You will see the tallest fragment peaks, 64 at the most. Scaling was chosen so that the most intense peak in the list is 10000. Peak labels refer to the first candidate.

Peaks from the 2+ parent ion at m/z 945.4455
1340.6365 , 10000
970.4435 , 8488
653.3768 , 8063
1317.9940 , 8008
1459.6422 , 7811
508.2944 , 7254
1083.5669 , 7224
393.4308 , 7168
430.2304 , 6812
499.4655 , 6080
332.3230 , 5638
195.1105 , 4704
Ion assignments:
653.3768 → y(5)
970.4435 → y(8)
1340.6365 → y(11)
Candidate: KEYEQELSDDLHVER
Reliability: weak
Measured neutral mass: 1888.876 Da

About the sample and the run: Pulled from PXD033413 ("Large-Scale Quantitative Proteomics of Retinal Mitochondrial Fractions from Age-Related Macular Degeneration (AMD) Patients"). The biological source of the sample is Homo sapiens. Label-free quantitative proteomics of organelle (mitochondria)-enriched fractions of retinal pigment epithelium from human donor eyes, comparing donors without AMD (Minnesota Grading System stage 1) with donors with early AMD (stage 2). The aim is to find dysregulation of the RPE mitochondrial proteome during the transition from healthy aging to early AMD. Sample conditions: material: retinal pigment epithelium, organelle-enriched fraction; clinical group: early AMD (Minnesota Grading System stage 2). The protease here was trypsin. The instrument was Orbitrap Fusion Lumos.